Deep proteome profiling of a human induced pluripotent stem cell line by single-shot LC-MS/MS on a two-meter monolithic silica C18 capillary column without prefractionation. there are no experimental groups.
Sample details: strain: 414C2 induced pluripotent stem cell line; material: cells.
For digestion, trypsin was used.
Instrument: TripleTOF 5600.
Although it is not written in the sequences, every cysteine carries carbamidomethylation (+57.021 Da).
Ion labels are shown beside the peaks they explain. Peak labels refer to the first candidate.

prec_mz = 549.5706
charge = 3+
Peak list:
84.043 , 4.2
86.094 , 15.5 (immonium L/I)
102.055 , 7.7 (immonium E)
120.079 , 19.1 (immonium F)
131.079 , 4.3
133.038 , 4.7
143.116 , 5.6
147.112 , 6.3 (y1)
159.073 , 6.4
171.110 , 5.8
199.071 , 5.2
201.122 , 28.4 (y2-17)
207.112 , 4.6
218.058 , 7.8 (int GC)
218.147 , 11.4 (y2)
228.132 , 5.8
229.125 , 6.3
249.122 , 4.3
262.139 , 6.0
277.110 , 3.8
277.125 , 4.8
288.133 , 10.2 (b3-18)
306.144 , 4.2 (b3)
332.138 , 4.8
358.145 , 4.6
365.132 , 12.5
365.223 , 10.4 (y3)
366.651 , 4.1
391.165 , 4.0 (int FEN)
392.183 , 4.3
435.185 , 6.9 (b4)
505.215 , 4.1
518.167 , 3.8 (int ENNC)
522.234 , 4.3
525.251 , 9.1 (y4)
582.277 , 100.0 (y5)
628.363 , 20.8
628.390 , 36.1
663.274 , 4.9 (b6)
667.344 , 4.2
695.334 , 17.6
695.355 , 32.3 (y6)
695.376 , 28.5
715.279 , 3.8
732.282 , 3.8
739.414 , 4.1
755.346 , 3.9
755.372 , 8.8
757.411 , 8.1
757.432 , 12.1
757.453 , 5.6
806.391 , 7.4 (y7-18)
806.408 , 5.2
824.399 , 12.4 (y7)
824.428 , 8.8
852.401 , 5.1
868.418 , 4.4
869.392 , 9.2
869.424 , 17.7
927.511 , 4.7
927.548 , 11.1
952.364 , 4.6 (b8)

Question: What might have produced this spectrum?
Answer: ASFENNCEIGCFAK
Est. probability: 99%

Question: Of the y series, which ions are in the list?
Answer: y1, y2, y3, y4, y5, y6 and y7.